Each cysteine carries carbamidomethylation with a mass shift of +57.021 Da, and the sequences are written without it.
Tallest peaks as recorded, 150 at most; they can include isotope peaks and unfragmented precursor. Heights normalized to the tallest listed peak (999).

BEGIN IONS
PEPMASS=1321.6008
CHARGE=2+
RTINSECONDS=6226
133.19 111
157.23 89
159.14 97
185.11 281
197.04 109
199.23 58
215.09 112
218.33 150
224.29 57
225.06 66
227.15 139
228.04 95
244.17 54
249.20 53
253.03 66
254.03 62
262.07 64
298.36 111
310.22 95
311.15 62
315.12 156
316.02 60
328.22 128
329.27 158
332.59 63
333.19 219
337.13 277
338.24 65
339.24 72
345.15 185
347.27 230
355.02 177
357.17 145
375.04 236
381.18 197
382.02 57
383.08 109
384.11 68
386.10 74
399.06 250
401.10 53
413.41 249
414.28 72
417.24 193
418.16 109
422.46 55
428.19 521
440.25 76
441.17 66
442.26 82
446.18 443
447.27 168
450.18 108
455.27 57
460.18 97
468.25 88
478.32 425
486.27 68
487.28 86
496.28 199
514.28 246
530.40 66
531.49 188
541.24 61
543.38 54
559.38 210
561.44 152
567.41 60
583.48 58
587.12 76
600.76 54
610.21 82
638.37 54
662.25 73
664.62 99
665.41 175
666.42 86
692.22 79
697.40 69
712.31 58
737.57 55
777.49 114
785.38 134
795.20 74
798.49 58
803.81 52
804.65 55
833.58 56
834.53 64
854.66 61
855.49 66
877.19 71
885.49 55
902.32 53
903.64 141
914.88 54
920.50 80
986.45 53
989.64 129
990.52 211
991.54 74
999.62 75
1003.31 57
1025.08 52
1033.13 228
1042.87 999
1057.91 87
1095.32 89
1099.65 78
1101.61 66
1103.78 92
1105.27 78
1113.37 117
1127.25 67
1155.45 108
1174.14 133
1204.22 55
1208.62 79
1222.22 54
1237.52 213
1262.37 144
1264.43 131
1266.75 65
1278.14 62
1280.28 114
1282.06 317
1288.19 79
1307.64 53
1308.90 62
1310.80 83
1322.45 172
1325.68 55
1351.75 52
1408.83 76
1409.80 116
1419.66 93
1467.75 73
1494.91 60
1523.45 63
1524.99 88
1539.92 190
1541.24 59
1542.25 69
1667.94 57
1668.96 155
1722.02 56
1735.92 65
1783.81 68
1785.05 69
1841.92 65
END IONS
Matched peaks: {"218.33": "y2 +AK", "347.27": "y3 +E", "478.32": "y4 +M", "664.62": "y5 +W", "777.49": "y6 +L", "989.64": "y8 +PD", "1103.78": "y9 +N", "1351.75": "y11 +TF", "1408.83": "y12 +G", "1667.94": "y15 +GSN(+0.98)", "834.53": "y15^2", "920.50": "y17^2 +GD", "1042.87": "y19^2 +PF", "185.11": "b2 +IA", "345.15": "b3 +C", "446.18": "b4 +T", "559.38": "b5 +L", "1539.92": "b15", "329.27": "y3-H2O", "428.19": "b4-H2O", "541.24": "b5-H2O", "638.37": "b6-H2O", "785.38": "b7-H2O", "1101.61": "b11-H2O", "157.23": "a2", "531.49": "a5", "159.14": "imm(W)", "447.27": "b4 13C"}
Proposed peptide: IACTLPFGDGSN(+0.98)GTFNPDLWMEAK (prob. 85%) / something else (prob. 15%)
Error: +1.6 ppm
Bonds covered: 15 of 23
Precursor neutral mass: 2641.187 Da
Order taken from the database: I1-A2, P6-F7, G8-D9, G10-N12, T14-F15, P17-D18, A23-K24

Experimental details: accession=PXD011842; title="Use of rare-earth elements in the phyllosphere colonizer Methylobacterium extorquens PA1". The origin of the sample is Methylorubrum extorquens PA1. Experimental condition: strain: PA1; material: bacterial cells. The protease here was trypsin. Setup: Orbitrap Fusion, HCD. Fragments were measured at unit resolution, so match them within 0.5 m/z.